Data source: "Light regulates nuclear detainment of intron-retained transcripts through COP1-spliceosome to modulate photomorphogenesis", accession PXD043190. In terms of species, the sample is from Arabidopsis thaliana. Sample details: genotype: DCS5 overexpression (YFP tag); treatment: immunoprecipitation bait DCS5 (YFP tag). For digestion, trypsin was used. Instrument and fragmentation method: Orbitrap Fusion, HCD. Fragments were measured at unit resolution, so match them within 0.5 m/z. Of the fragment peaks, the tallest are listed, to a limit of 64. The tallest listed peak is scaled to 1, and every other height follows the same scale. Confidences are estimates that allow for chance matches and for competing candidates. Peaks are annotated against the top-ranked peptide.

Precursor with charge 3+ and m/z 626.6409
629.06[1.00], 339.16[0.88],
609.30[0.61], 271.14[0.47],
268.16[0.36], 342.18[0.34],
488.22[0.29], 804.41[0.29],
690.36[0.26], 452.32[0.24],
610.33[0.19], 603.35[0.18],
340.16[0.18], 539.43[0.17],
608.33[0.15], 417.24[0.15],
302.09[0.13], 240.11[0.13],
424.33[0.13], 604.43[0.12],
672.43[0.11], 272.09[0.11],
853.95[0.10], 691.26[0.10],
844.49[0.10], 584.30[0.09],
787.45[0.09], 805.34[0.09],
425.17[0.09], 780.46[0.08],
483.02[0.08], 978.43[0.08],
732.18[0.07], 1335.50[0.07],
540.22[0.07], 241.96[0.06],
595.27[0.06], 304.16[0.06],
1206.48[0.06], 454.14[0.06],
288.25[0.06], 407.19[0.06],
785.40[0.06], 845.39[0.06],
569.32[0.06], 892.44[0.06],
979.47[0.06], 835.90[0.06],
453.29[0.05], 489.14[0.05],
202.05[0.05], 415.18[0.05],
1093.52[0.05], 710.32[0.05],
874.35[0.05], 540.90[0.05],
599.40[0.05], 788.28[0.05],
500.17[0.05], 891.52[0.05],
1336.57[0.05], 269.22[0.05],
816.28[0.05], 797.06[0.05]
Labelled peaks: 304.16 is y2; 417.24 is y3; 488.22 is y4; 603.35 is y5; 690.36 is y6; 804.41 is y7; 891.52 is y8; 978.43 is y9; 1093.52 is y10; 1206.48 is y11; 1335.50 is y12; 302.09 is b3; 415.18 is b4; 672.43 is b6; 785.40 is b7; 787.45 is y7-NH3; 489.14 is y4 isotope; 691.26 is y6 isotope; 788.28 is y7-NH3 isotope; 805.34 is y7 isotope; 979.47 is y9 isotope; 1336.57 is y12 isotope
Top hit: TAELKELDSSNSDAIER
ID confidence: firm, 99%
PTMs: none | Calculated monoisotopic mass: 1876.9014 Da | Matched intensity: 26% | Bonds covered: 13 of 16 | Precursor neutral mass: 1876.901 Da | Termini: one end was not made by the enzyme